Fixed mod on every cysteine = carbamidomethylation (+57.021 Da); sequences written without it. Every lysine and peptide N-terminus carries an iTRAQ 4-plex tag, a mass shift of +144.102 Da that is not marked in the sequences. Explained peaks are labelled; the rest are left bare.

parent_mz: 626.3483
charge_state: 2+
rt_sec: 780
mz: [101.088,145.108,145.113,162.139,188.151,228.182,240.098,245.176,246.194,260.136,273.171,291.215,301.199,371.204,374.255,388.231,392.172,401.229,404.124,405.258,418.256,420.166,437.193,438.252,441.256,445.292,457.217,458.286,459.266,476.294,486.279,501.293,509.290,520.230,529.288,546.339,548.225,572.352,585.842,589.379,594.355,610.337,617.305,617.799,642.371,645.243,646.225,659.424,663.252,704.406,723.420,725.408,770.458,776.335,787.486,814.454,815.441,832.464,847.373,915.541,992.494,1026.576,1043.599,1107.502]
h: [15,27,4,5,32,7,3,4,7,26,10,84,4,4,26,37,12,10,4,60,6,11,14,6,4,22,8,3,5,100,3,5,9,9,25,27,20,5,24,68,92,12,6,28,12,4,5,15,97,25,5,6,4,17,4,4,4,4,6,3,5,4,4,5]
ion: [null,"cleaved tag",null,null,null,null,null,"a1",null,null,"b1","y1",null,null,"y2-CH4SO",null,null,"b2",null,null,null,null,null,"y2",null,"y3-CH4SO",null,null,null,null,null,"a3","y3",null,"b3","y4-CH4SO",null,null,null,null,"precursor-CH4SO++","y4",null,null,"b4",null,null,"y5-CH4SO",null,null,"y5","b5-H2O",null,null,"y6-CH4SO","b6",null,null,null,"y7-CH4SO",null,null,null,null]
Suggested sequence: QQQLTAM(ox)K
Confidence: almost certain, 99%
Formula: C47[13C]6H94N14[15N]2O16S | Precursor mass error: -6.1 ppm | Share of listed intensity explained: 36% | Measured neutral mass: 1250.682 Da

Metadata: Source organism: Homo sapiens. Experimental condition: material: brain vessel tissue; groups in itraq mix: control and three intracranial aneurysm subgroups (pooled). enzyme=trypsin. The instrument was LTQ Orbitrap, and the fragmentation method was HCD.